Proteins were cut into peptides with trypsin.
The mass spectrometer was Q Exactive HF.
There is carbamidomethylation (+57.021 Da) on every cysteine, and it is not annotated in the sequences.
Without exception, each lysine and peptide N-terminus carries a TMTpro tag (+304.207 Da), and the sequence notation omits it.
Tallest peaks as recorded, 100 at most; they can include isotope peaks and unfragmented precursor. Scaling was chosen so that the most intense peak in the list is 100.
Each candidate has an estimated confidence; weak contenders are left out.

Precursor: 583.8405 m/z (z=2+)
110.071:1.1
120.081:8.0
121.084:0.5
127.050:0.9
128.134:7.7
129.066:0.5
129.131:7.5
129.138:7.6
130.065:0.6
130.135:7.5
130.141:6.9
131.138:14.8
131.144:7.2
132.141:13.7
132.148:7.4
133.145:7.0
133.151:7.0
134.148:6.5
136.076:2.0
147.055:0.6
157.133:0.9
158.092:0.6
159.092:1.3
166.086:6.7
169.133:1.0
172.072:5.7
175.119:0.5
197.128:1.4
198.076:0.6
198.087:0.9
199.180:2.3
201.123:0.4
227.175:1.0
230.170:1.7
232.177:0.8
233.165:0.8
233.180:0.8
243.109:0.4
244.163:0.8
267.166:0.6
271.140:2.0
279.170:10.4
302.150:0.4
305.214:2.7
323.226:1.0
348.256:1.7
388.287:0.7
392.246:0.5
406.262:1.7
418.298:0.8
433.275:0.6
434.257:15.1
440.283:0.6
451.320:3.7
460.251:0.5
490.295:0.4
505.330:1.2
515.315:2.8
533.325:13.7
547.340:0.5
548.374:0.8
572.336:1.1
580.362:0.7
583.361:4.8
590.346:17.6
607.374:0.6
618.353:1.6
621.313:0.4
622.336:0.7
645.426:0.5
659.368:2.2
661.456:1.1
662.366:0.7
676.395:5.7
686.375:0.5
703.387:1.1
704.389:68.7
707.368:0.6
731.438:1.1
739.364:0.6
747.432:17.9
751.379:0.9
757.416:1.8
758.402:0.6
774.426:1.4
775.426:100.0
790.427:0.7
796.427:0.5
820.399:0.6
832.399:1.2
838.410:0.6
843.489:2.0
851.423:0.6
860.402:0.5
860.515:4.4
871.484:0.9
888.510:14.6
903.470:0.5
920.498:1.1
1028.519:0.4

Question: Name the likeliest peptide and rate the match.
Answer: {"EVGNAILF": 0.99}

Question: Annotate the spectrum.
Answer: 120.081 = imm. F, 121.084 = imm. F iso1, 128.134 = tag reporter, 129.131 = tag reporter, 129.138 = tag reporter, 130.135 = tag reporter, 130.141 = tag reporter, 131.138 = tag reporter, 131.144 = tag reporter, 132.141 = tag reporter, 132.148 = tag reporter, 133.145 = tag reporter, 133.151 = tag reporter, 134.148 = tag reporter, 166.086 = y1, 172.072 = GN internal, 199.180 = IL-CO internal, 227.175 = IL internal, 243.109 = GNA internal, 271.140 = VGN internal, 279.170 = y2, 305.214 = whole tag, 406.262 = a1, 434.257 = b1, 505.330 = a2, 515.315 = b2-H2O, 533.325 = b2, 572.336 = b3-H2O, 590.346 = b3, 676.395 = a4, 686.375 = b4-H2O, 704.389 = b4, 747.432 = a5, 757.416 = b5-H2O, 758.402 = b5-NH3, 775.426 = b5, 860.515 = a6, 871.484 = b6-NH3, 888.510 = b6

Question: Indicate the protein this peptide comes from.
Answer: Cytoplasmic FMR1-interacting protein (Cyfip2, A0A0G2JT63), residues 1023 to 1030.

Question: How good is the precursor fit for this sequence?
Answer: The error is -0.3 ppm relative to the theoretical m/z of 583.8407.

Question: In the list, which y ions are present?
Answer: y1 and y2.